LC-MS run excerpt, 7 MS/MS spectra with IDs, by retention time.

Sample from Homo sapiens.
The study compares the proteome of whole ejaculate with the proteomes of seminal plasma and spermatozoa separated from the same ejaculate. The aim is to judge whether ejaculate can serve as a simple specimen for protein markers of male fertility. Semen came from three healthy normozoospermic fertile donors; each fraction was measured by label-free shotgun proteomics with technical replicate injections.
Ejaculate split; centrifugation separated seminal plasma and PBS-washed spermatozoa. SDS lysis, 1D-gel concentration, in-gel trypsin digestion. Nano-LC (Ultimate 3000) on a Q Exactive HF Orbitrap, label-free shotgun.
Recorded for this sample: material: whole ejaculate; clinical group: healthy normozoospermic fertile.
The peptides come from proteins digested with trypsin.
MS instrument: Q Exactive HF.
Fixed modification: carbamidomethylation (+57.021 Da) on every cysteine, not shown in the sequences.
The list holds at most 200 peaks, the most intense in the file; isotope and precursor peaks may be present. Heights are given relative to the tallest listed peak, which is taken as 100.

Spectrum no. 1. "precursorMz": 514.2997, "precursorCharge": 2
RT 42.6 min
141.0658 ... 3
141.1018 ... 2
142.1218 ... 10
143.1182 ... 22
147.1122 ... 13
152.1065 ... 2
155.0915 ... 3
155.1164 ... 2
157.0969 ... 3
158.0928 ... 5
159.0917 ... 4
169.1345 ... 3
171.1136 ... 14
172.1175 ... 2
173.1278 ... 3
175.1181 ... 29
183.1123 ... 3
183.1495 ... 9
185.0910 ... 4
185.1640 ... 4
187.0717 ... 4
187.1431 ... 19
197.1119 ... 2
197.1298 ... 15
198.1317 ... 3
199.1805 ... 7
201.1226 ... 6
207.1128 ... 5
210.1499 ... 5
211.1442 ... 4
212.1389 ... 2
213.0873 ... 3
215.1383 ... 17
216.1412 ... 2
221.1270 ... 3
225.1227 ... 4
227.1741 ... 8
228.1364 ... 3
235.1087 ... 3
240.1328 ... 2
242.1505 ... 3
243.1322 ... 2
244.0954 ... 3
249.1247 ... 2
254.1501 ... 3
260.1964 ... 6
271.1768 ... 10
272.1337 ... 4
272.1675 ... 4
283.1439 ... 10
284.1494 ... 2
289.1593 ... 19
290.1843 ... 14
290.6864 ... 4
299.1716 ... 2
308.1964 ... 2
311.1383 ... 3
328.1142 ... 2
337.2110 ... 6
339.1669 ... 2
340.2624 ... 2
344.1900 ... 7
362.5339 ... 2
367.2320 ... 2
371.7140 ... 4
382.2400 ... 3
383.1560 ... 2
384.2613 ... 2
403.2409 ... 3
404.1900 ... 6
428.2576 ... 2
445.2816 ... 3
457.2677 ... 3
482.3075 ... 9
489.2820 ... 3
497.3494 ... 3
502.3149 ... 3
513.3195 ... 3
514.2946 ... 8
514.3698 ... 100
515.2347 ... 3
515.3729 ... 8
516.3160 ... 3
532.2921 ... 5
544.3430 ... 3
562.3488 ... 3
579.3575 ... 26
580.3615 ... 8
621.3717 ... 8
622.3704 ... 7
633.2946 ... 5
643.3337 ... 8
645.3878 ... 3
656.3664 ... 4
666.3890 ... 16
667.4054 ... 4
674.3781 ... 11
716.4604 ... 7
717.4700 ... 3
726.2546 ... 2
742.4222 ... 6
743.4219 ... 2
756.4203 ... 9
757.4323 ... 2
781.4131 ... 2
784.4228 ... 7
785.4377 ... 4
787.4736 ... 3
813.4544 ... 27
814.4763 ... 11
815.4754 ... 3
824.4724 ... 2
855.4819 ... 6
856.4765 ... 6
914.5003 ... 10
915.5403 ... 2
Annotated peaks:
175.1181,y1+ +R
272.1675,y2+ +P
482.3075,y4+ +PL
579.3575,y5+ +P
290.1843,y5++
666.3890,y6+ +S
813.4544,y7+ +F
914.5003,y8+ +T
215.1383,b2+ +IT
643.3337,b6+
756.4203,b7+ +L
158.0928,y1-NH3+
197.1298,b2-H2O+
344.1900,b3-H2O+
187.1431,a2+
514.2946,p++
308.1964,int(PPL)
198.1317,b2-H2O+ isotope
216.1412,b2+ isotope
290.6864,y5++ isotope
580.3615,y5+ isotope
Sequences that fit:
1. ITFSPPLPR (99%)

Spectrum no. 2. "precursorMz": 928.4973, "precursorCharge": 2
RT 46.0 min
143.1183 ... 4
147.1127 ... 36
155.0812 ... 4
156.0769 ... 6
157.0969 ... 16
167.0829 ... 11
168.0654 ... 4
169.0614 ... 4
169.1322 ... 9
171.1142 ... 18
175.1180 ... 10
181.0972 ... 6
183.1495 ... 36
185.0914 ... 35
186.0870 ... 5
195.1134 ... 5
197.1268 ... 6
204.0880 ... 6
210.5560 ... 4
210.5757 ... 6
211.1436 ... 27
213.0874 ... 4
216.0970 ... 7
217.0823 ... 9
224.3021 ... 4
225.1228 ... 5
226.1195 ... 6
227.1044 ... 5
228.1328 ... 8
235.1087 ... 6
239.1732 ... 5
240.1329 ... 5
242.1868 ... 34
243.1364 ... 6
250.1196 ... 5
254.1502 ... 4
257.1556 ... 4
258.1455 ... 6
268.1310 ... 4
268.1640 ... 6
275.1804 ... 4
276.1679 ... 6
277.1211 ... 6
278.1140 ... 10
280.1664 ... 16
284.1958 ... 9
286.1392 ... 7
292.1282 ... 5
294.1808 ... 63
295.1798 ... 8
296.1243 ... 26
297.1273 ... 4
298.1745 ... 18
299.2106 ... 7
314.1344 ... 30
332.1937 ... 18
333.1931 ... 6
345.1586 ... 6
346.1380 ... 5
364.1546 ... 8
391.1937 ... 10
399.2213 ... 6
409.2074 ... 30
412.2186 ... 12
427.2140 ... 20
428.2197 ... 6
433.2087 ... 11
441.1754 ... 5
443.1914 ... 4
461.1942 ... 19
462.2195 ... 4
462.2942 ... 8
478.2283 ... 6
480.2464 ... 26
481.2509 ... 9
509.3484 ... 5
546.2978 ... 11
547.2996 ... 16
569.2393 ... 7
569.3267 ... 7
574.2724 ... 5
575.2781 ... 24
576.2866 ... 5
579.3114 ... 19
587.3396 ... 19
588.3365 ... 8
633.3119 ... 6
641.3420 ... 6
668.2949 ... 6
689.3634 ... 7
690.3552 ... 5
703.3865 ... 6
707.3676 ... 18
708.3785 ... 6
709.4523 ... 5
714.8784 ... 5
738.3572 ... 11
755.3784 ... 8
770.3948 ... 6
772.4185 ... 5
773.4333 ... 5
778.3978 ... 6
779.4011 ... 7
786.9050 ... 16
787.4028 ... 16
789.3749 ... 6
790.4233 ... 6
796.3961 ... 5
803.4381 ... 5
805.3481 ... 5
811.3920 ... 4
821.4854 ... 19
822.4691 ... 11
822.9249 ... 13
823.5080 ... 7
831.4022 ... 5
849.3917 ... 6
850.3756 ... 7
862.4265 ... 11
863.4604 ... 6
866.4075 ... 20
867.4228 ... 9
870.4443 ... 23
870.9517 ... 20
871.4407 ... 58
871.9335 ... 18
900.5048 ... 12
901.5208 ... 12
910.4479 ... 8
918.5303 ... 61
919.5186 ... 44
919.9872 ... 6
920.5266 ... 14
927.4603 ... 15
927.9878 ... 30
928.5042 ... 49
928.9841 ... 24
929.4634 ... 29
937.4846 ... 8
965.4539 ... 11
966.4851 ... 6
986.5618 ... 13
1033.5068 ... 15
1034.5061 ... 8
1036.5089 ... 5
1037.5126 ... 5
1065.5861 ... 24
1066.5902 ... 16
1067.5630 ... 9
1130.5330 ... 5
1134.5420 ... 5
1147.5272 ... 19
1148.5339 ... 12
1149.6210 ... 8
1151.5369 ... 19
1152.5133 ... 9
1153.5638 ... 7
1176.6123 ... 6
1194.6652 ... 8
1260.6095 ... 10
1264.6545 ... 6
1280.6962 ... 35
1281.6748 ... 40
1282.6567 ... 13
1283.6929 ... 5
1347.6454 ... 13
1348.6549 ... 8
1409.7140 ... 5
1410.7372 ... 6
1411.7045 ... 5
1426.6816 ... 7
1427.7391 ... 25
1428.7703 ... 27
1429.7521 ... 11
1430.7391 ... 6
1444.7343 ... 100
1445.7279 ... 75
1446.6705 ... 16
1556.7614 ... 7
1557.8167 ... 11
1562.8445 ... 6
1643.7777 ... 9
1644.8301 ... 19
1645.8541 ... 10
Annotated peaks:
147.1127,y1+ +K
294.1808,y2+ +F
409.2074,y3+ +D
480.2464,y4+ +A
579.3114,y5+ +V
707.3676,y6+ +Q
870.4443,y7+ +Y
1033.5068,y8+ +Y
1147.5272,y9+ +N
574.2724,y9++
1260.6095,y10+ +I
1347.6454,y11+ +S
1444.7343,y12+ +P
786.9050,y13++ +K
171.1142,b2+ +LG
284.1958,b3+ +I
509.3484,b5+ +KP
709.4523,b7+ +SI
823.5080,b8+ +N
986.5618,b9+ +Y
1149.6210,b10+ +Y
1562.8445,b14+
276.1679,y2-H2O+
391.1937,y3-H2O+
689.3634,y6-H2O+
690.3552,y6-NH3+
1130.5330,y9-NH3+
1426.6816,y12-H2O+
778.3978,y13-NH3++
863.4604,y15-NH3++
143.1183,a2+
919.9872,p-NH3++
928.5042,p++
280.1664,int(PSI-H2O)
286.1392,int(VAD)
298.1745,int(PSI)
412.2186,int(PSIN)
433.2087,int(VADF)
441.1754,int(NYY)
478.2283,int(SINY)
575.2781,int(PSINY)
481.2509,y4+ isotope
576.2866,int(PSINY) isotope
787.4028,y13++ isotope
1034.5061,y8+ isotope
1148.5339,y9+ isotope
1348.6549,y11+ isotope
1445.7279,y12+ isotope
Sequences that fit:
1. LGIKPSINYYQVADFK (99%)

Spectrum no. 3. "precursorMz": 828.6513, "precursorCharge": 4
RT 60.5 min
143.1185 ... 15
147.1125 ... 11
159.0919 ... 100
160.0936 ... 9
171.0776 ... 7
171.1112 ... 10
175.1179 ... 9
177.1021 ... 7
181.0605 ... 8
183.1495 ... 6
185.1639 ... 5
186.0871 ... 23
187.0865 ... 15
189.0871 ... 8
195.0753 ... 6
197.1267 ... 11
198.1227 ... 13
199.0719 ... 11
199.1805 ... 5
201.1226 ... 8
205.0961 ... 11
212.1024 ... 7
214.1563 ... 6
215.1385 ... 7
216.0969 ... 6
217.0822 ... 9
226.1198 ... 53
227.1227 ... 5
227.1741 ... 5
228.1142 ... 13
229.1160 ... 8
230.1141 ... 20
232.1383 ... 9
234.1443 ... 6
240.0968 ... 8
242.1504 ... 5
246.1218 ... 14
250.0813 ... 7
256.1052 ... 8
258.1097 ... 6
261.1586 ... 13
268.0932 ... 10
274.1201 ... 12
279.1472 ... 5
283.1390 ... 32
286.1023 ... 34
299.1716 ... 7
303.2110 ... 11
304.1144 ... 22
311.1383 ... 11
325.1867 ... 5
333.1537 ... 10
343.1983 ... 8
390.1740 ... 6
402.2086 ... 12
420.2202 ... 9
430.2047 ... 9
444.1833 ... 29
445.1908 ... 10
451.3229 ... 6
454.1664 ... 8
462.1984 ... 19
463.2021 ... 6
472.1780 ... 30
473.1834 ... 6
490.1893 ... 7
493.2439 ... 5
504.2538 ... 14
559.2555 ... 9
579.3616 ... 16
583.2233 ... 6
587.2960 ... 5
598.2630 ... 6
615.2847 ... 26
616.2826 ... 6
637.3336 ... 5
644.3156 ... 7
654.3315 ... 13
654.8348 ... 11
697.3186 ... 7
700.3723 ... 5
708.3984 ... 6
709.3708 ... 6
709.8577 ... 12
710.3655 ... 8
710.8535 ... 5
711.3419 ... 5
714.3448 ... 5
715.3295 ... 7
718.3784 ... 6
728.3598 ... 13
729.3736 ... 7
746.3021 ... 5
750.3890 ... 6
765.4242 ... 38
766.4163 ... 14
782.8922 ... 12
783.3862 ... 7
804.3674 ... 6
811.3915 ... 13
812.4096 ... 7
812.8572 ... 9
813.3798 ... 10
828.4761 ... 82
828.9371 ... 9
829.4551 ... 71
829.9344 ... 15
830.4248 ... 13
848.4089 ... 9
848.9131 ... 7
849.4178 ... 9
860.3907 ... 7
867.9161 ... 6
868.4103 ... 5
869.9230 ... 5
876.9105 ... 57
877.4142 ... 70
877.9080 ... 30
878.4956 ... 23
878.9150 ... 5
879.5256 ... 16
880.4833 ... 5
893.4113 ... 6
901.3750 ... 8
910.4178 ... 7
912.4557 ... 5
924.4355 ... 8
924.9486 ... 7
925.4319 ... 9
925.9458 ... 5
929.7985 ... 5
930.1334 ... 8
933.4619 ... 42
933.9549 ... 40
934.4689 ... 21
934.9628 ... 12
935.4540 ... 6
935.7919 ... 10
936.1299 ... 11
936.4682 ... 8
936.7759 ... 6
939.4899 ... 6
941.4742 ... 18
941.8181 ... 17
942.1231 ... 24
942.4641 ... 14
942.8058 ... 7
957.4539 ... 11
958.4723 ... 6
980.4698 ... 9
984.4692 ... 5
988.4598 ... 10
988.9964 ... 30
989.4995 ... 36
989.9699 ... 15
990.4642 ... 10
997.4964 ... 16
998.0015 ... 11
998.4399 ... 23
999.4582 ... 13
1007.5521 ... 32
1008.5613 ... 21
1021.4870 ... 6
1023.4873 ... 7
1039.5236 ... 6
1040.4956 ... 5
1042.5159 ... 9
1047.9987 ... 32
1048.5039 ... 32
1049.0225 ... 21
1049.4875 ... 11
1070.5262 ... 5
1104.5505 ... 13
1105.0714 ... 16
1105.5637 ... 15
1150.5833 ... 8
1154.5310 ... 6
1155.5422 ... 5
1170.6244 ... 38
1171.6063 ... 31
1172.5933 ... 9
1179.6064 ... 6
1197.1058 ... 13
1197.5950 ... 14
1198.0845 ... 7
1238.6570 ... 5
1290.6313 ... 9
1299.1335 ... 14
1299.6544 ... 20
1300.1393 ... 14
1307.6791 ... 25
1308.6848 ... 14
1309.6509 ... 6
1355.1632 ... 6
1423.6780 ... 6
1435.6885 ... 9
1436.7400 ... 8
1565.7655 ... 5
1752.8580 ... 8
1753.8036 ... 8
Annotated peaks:
147.1125,y1+ +K
303.2110,y2+ +R
579.3616,y4+ +YI
708.3984,y5+ +E
765.4242,y6+ +G
878.4956,y7+ +L
1007.5521,y8+ +E
1170.6244,y9+ +Y
1307.6791,y10+ +H
654.3315,y10++
718.3784,y11++ +Q
782.8922,y12++ +E
848.4089,y13++ +M
1752.8580,y14+ +G
876.9105,y14++
933.4619,y15++ +L
997.4964,y16++ +Q
1047.9987,y17++ +T
1104.5505,y18++ +L
1197.1058,y20++ +GQ
1299.1335,y22++ +GF
941.4742,y24+++ +PQ
217.0822,b2+ +ES
304.1144,b3+ +S
490.1893,b4+ +W
1290.6313,y10-NH3+
709.3708,y11-H2O++
709.8577,y11-NH3++
867.9161,y14-H2O++
924.9486,y15-NH3++
988.9964,y16-NH3++
199.0719,b2-H2O+
286.1023,b3-H2O+
472.1780,b4-H2O+
901.3750,b8-H2O+
189.0871,a2+
462.1984,a4+
143.1185,int(LG-CO)
171.1112,int(LG)
177.1021,int(GF-CO)
186.0871,int(QG)
197.1267,int(LT-H2O)
198.1227,int(PQ-CO)
205.0961,int(GF)
212.1024,int(TQ-H2O)
214.1563,int(QL-CO)
215.1385,int(LT)
226.1198,int(PQ)
230.1141,int(TQ)
240.0968,int(EQ-H2O)
242.1504,int(QL)
246.1218,int(SW-CO)
256.1052,int(SW-H2O)
258.1097,int(EQ)
274.1201,int(SW)
283.1390,int(PQG)
299.1716,int(GQL)
325.1867,int(QLT-H2O)
333.1537,int(QGF)
343.1983,int(QLT)
390.1740,int(QGFG)
430.2047,int(PQGF)
615.2847,int(PQGFGQ)
159.0919,imm(W)
160.0936,imm(W) isotope
227.1227,int(PQ) isotope
463.2021,a4+ isotope
473.1834,b4-H2O+ isotope
616.2826,int(PQGFGQ) isotope
654.8348,y10++ isotope
710.3655,y11-NH3++ isotope
848.9131,y13++ isotope
849.4178,y13++ 2nd isotope
868.4103,y14-H2O++ isotope
877.4142,y14++ isotope
877.9080,y14++ 2nd isotope
989.4995,y16-NH3++ isotope
998.0015,y16++ isotope
1008.5613,y8+ isotope
1048.5039,y17++ isotope
1308.6848,y10+ isotope
Sequences that fit:
1. ESSWPQGFGQLTQLGMEQHYELGEYIRK (99%)

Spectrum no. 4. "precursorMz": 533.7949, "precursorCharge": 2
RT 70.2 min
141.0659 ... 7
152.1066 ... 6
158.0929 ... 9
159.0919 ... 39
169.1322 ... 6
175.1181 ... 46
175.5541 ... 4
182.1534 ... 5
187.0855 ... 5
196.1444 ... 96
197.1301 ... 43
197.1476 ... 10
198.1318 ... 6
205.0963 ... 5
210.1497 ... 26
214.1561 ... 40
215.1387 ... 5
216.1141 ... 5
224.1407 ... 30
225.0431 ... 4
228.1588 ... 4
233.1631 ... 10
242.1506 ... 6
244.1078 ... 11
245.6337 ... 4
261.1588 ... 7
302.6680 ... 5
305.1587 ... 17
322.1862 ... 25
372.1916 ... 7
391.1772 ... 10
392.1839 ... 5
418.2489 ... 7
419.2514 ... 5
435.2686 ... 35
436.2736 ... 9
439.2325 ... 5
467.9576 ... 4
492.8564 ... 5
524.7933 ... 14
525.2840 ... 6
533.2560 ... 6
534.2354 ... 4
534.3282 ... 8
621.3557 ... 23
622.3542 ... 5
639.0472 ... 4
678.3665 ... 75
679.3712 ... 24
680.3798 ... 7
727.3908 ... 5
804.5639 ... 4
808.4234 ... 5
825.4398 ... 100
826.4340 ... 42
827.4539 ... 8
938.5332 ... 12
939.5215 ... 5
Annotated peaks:
175.1181,y1+ +R
322.1862,y2+ +F
435.2686,y3+ +L
621.3557,y4+ +W
678.3665,y5+ +G
825.4398,y6+ +F
938.5332,y7+ +L
242.1506,b2+ +QL
158.0929,y1-NH3+
305.1587,y2-NH3+
418.2489,y3-NH3+
302.6680,y4-NH3++
808.4234,y6-NH3+
224.1407,b2-H2O+
372.1916,b3-NH3+
727.3908,b6-H2O+
214.1561,a2+
524.7933,p-H2O++
525.2840,p-NH3++
205.0963,int(FG)
216.1141,int(GW-CO)
233.1631,int(LF-CO)
244.1078,int(GW)
261.1588,int(LF)
391.1772,int(FGW)
159.0919,imm(W)
392.1839,int(FGW) isotope
436.2736,y3+ isotope
622.3542,y4+ isotope
679.3712,y5+ isotope
680.3798,y5+ 2nd isotope
Sequences that fit:
1. QLFGWLFR (99%)

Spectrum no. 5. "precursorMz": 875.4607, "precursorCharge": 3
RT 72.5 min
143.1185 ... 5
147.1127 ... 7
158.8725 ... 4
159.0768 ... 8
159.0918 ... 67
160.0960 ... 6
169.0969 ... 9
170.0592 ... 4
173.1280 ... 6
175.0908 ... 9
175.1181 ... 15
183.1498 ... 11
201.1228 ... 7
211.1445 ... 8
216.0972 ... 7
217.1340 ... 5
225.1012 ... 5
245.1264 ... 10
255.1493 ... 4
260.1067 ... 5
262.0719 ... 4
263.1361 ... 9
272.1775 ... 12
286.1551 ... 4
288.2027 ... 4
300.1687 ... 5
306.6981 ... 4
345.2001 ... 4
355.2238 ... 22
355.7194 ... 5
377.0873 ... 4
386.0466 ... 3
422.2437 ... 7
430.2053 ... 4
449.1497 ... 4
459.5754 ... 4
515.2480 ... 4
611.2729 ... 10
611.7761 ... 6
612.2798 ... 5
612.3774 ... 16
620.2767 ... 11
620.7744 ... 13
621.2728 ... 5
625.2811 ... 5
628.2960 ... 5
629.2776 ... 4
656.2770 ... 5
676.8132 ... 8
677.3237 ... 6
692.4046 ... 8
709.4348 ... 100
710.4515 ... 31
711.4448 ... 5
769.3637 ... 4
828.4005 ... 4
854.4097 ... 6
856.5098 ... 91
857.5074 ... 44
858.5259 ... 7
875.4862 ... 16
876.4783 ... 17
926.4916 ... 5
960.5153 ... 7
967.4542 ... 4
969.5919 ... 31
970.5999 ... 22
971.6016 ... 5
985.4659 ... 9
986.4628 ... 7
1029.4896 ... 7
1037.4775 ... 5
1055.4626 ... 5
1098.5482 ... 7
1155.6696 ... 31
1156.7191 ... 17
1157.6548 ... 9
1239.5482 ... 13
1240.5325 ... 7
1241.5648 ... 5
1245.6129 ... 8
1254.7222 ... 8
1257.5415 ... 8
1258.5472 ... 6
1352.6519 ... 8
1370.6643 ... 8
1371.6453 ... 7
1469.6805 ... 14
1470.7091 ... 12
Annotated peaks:
175.1181,y1+ +R
288.2027,y2+ +L
612.3774,y5+ +PQV
306.6981,y5++
709.4348,y6+ +P
355.2238,y6++
856.5098,y7+ +F
969.5919,y8+ +I
1155.6696,y9+ +W
1254.7222,y10+ +V
260.1067,b3+ +AMG
1055.4626,b10+
1257.5415,b12+ +TT
629.2776,b12++
1370.6643,b13+ +I
1469.6805,b14+ +V
828.4005,b15++ +W
692.4046,y6-NH3+
1239.5482,b12-H2O+
1240.5325,b12-NH3+
620.2767,b12-H2O++
620.7744,b12-NH3++
1352.6519,b13-H2O+
676.8132,b13-H2O++
175.0908,a2+
216.0972,int(NT)
217.1340,int(FP-CO)
245.1264,int(FP)
272.1775,int(WI-CO)
286.1551,int(VW)
300.1687,int(WI)
159.0918,imm(W)
160.0960,imm(W) isotope
621.2728,b12-NH3++ isotope
857.5074,y7+ isotope
970.5999,y8+ isotope
971.6016,y8+ 2nd isotope
1258.5472,b12+ isotope
Sequences that fit:
1. AMGINNTHTDTTIVWIFPPQVLR (99%)

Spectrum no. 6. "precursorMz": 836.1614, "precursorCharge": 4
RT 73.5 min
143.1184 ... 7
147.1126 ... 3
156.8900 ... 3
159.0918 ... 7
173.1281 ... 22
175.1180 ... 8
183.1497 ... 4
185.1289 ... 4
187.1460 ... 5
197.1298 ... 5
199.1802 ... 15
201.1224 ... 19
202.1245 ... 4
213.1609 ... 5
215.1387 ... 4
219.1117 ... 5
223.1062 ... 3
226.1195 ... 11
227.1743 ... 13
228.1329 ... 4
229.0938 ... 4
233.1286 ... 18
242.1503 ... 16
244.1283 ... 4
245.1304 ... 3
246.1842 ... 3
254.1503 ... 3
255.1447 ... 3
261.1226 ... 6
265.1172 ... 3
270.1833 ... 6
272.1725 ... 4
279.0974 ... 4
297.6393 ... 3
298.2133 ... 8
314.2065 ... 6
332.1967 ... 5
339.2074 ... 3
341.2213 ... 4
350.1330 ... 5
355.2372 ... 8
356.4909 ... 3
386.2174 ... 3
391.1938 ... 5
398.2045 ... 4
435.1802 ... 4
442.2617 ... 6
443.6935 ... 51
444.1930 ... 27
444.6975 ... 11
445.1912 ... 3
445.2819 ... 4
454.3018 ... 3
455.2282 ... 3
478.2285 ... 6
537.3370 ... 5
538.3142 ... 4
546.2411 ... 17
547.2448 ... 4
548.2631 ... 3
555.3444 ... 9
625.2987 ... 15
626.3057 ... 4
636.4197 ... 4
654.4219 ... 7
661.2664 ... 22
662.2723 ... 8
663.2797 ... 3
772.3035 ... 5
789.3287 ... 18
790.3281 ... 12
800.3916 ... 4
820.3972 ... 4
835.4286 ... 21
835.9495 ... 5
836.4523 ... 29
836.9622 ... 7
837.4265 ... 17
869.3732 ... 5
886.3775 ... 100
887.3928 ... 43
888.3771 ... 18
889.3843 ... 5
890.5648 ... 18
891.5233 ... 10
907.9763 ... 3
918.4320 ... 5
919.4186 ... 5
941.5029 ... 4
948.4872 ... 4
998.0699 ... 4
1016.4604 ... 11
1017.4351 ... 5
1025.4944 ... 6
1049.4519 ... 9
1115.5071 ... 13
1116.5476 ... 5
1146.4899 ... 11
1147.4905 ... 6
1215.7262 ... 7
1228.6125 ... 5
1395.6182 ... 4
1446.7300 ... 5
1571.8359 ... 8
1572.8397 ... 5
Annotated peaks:
175.1180,y1+ +R
272.1725,y2+ +P
386.2174,y3+ +N
546.2411,y4+ +C
661.2664,y5+ +D
789.3287,y6+ +Q
886.3775,y7+ +P
443.6935,y7++
1049.4519,y8+ +Y
1146.4899,y9+ +P
201.1224,b2+ +SI
314.2065,b3+ +L
442.2617,b4+ +Q
555.3444,b5+ +L
654.4219,b6+ +V
1571.8359,b13+
907.9763,b15++ +KD
1228.6125,b20++
255.1447,y2-NH3+
265.1172,y4-NH3++
772.3035,y6-NH3+
435.1802,y7-NH3++
537.3370,b5-H2O+
538.3142,b5-NH3+
173.1281,a2+
199.1802,int(IL-CO)
219.1117,int(AF)
226.1195,int(PQ)
227.1743,int(IL)
233.1286,int(PY-CO)
242.1503,int(LQ)
244.1283,int(KD)
261.1226,int(PY)
279.0974,int(YD)
350.1330,int(DYA)
454.3018,int(LQLV)
478.2285,int(KDYA)
159.0918,imm(W)
202.1245,b2+ isotope
444.1930,y7++ isotope
444.6975,y7++ 2nd isotope
547.2448,y4+ isotope
662.2723,y5+ isotope
663.2797,y5+ 2nd isotope
790.3281,y6+ isotope
1147.4905,y9+ isotope
1572.8397,b13+ isotope
Sequences that fit:
1. SILQLVKPWYDEVKDYAFPYPQDCNPR (99%)

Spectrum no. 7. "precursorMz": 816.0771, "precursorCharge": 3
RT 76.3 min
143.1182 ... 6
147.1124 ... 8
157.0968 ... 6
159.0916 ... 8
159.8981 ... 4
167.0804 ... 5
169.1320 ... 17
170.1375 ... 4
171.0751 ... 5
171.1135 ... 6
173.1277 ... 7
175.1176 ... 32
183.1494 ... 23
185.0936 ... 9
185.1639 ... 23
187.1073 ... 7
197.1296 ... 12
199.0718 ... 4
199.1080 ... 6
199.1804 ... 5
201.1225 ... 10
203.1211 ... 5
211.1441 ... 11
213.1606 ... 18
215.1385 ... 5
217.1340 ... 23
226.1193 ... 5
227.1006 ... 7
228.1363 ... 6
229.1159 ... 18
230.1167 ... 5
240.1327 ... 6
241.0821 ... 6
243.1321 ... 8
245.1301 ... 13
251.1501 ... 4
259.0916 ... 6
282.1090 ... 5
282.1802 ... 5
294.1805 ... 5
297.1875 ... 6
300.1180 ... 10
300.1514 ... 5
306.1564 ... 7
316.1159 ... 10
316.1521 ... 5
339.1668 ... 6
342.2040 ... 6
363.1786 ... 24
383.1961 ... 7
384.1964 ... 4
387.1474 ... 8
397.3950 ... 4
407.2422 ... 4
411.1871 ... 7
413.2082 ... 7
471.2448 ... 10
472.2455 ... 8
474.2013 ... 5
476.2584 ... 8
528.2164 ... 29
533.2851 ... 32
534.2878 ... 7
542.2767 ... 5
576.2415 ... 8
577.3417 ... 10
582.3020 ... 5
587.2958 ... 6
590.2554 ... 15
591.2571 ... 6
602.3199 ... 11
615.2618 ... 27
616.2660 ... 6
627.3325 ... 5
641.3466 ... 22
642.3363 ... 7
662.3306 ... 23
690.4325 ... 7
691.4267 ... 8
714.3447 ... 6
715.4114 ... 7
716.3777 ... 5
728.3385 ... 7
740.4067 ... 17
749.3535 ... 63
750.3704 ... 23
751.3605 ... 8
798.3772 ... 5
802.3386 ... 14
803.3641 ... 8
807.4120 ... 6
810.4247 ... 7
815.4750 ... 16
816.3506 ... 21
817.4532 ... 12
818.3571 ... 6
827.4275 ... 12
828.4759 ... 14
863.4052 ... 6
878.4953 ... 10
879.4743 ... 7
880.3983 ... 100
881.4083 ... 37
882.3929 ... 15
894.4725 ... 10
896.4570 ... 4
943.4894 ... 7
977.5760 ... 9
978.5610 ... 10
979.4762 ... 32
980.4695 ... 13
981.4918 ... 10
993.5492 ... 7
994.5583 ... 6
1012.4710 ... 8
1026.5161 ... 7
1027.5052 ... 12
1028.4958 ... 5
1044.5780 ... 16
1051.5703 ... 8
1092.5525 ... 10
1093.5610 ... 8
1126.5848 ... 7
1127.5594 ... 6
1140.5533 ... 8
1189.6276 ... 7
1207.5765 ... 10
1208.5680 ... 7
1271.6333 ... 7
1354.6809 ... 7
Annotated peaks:
175.1176,y1+ +R
306.1564,y2+ +M
363.1786,y3+ +G
476.2584,y4+ +L
533.2851,y5+ +G
662.3306,y6+ +E
749.3535,y7+ +S
880.3983,y8+ +M
979.4762,y9+ +V
1092.5525,y10+ +L
1207.5765,y11+ +D
213.1606,b2+ +LV
342.2040,b3+ +E
471.2448,b4+ +E
641.3466,b6+ +GI
740.4067,b7+ +V
1126.5848,b11+
1354.6809,b13+ +LD
185.1639,a2+
282.1090,int(PSD-H2O)
300.1180,int(PSD)
316.1521,int(SDL)
387.1474,int(SPSD)
534.2878,y5+ isotope
881.4083,y8+ isotope
1093.5610,y10+ isotope
Sequences that fit:
1. LVEEGIVSPSDLDLVMSEGLGMR (99%)